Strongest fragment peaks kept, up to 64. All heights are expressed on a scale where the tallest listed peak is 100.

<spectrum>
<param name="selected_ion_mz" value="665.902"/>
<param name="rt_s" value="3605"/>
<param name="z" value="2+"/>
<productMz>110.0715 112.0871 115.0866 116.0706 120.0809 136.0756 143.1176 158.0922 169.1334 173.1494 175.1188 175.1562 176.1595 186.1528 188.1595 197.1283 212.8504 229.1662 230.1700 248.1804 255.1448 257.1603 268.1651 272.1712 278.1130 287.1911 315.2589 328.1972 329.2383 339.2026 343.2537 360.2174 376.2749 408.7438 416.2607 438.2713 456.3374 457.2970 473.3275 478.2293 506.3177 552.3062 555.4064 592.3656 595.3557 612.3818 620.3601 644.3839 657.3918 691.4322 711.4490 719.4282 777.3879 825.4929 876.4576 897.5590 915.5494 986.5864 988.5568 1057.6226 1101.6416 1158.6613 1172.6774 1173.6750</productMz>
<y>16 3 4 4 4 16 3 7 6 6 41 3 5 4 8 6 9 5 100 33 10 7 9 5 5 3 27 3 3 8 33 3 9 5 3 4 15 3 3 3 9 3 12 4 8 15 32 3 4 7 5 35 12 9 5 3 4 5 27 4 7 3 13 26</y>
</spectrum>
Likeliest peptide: [TMT6plex]-IYNVPVAAVR
Chance of being right: 0.99
Modified residues: a TMT 6/10/11-plex tag on the N-terminus; Molecular formula: C59[13C]4H104N15[15N]O15; Explained intensity: 64%
Peak labels: immonium R-NH3 112.0871, immonium Y 136.0756, y1-NH3 158.0922, int(VP-CO) 169.1334, y1 175.1188, int(VP) 197.1283, cleaved tag 230.1700, y2-NH3 257.1603, int(PVA) 268.1651, int(YN) 278.1130, a1 315.2589, y3-NH3 328.1972, int(PVAA) 339.2026, b1 343.2537, y4 416.2607, int(PVAAV) 438.2713, b2 506.3177, a3 592.3656, y6-NH3 595.3557, y6 612.3818, b3 620.3601, prec-NH3^2 657.3918, a4 691.4322, y7 711.4490, b4 719.4282, y8 825.4929, b6 915.5494, b7 986.5864, y9 988.5568, b8 1057.6226

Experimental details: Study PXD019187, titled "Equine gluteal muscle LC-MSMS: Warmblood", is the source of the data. Sample origin: Equus caballus. Snap-frozen gluteal muscle in RIPA buffer; FASP trypsin digest; C18 desalting; TMT10 labelling, pooled; OFFGEL fractionation into 12 fractions; EASY-nLC 1200 C18 nano-LC; Q Exactive HF-X, top 20 HCD. Conditions of this sample: strain: Warmblood; material: gluteus medius muscle; mixed groups: myofibrillar myopathy and control horses in one TMT10 set; extract: RIPA buffer protein extract, tryptic peptides. Enzyme used for proteolysis: trypsin.